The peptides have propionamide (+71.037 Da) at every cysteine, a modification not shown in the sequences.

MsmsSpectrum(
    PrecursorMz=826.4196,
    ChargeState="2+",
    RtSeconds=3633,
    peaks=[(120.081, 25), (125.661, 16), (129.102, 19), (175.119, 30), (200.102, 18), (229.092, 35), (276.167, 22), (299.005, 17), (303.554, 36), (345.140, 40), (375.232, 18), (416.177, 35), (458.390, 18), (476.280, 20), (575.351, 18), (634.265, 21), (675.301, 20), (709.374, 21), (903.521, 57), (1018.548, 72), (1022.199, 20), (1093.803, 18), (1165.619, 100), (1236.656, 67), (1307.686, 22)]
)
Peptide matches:
#1 TDQAAFDTNIVTVTR, 99%
Elemental formula: C70H114N20O26; Calculated mass: 1650.8213 Da; Precursor error: +2.0 ppm; Intensity explained: 72%; Precursor neutral mass: 1650.825 Da
Assignments:
ion	m/z
imm(F)	120.08
y1	175.12
int(QA)	200.10
y2	276.17
b3	345.14
y3	375.23
b4	416.18
y4	476.28
y5	575.35
y13-H2O++	709.37
y8	903.52
y9	1018.55
y10	1165.62
y11	1236.66
y12	1307.69

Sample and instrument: Organism of origin: Bos taurus. The sample: strain: German Holstein; material: kidney cortex and medulla; medium: total mixed ration, 15% crude protein. Cleaved with trypsin. MS/MS acquired on Q Exactive HF.